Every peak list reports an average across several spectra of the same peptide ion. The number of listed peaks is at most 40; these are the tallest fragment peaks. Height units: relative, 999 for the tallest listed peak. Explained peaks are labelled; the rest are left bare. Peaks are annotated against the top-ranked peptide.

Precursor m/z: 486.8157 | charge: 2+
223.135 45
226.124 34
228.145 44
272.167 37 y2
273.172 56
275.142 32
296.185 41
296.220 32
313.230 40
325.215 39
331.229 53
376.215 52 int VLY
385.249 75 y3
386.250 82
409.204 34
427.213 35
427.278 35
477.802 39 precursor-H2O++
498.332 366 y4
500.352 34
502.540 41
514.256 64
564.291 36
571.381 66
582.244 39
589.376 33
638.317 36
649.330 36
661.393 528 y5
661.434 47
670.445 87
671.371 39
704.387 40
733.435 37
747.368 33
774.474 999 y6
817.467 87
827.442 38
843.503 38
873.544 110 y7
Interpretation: VVLYILPR - near certain, 99%
Modifications: none; Elemental formula: C48H81N11O10; Calculated mass: 971.6168 Da; Bond coverage: 6 of 7; Residues the ladder does not order: P7-R8

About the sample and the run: The sample is from Zea mays. Precursors were fragmented using CID.